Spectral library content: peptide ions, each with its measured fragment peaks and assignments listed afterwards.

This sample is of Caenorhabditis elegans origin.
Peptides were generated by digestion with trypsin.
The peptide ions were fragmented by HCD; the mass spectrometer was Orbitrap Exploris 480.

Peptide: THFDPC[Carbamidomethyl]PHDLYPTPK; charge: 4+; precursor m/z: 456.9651
120.080	30	Imm-F
129.102	20	y1-H2O
130.086	5	y1-NH3
136.075	100	Imm-Y
143.118	9	?
147.111	17	y1
159.076	5	?
171.112	6	?
171.148	43	?
175.118	8	?
199.143	13	?
201.122	6	?
207.111	25	?
221.636	9	y4^2
233.163	5	?
235.105	15	?
239.112	21	b2
244.165	33	y2
251.101	14	?
293.113	5	?
355.195	8	?
386.180	5	b3
423.258	6	?
424.255	8	y4-H2O
442.264	9	y4
477.247	6	?
501.207	15	b4
534.274	5	y9^2
554.215	28	b9^2
556.316	5	?
577.290	13	?
578.295	16	?
597.264	7	?
603.810	5	?
610.760	10	b10^2
637.314	9	?
676.358	9	?
677.362	20	?
715.360	47	?
814.421	13	?
P(correct): 0.99